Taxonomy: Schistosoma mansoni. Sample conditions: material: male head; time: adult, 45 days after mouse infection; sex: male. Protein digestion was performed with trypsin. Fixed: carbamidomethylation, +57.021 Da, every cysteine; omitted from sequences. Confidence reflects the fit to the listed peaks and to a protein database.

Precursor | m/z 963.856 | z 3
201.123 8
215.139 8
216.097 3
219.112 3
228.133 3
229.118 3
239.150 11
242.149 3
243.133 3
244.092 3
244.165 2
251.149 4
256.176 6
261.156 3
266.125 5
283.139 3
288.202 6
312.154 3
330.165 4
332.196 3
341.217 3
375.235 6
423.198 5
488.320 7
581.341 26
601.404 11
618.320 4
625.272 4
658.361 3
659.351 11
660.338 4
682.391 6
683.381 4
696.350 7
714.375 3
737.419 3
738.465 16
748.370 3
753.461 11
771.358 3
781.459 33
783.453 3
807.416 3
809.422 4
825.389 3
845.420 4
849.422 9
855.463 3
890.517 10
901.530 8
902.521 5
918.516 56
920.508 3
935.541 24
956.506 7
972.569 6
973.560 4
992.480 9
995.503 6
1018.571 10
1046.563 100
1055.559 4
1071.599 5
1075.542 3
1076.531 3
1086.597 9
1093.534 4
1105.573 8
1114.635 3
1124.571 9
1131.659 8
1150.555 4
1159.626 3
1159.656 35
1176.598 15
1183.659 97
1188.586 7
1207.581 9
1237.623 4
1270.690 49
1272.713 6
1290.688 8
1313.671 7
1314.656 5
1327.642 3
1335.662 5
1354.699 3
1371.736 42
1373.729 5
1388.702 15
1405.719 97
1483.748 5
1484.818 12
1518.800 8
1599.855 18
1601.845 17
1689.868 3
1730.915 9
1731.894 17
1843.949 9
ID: VRPLDTVHQLMDLTSPNAYHLIVTR 0.99
Mods: none
Molecular formula: C128H209N37O37S
Monoisotopic mass: 2888.5331 Da
Share of listed intensity explained: 73%
Cleavages seen: 19 of 24
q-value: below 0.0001
Protein: Ceramidase (A0A3Q0KUG7)
Taxon: Schistosoma mansoni
Observed mass: 2888.546 Da
Peak labels: 201.123 internal TV, 215.139 internal LT, 229.118 internal LD, 239.150 b2-NH3, 242.149 internal QL, 251.149 internal HL, 256.176 b2, 266.125 internal HQ, 283.139 internal PNA, 312.154 internal LDT-H2O, 330.165 internal LDT, 375.235 y3, 488.320 y4, 581.341 b5, 601.404 y5, 682.391 b6, 696.350 internal PNAYHL, 738.465 y6, 753.461 a7, 781.459 b7, 845.420 b15-NH3^2, 890.517 a8, 901.530 y7, 918.516 b8, 972.569 y8, 1046.563 b9, 1076.531 b19^2, 1086.597 y9, 1131.659 a10, 1159.656 b10, 1183.659 y10, 1270.690 y11, 1272.713 b11-H2O, 1290.688 b11, 1354.699 y12-NH3, 1371.736 y12, 1388.702 b12-NH3, 1405.719 b12, 1484.818 y13, 1518.800 b13, 1599.855 y14, 1601.845 b14-H2O, 1689.868 b15-NH3, 1730.915 y15, 1843.949 y16